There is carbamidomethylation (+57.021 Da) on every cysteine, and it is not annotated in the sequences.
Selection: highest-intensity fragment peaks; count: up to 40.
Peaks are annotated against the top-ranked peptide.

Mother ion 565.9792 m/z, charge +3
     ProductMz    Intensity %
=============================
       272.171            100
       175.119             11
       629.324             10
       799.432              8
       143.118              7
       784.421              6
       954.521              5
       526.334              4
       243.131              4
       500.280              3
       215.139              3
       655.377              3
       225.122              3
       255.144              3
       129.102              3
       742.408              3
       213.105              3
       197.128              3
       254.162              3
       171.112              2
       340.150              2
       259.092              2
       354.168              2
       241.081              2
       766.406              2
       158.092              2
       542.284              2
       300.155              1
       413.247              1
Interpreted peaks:
272.171 → y2+
175.119 → y1+
629.324 → y5+
799.432 → y7+
143.118 → int(LG-CO)
784.421 → b7+
954.521 → b9+
526.334 → b5+
243.131 → int(LE)
500.280 → y4+
215.139 → int(LE-CO)
655.377 → b6+
225.122 → int(LE-H2O)
255.144 → y2-NH3+
742.408 → y6+
254.162 → y2-H2O+
171.112 → int(LG)
259.092 → int(EE)
241.081 → int(EE-H2O)
766.406 → b7-H2O+
158.092 → y1-NH3+
300.155 → int(GLE)
413.247 → b4+
Candidates, best first:
#1 KNLGLEELGIELDPR [high]
Chemical formula: C74H126N20O25
Error: -2.7 ppm
Matched intensity: 93%
Organism: Homo sapiens
Precursor neutral mass: 1694.916 Da
Order not shown by the fragments: K1-G4, L12-D13

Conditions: The sample comes from Homo sapiens. Ions fragmented via HCD.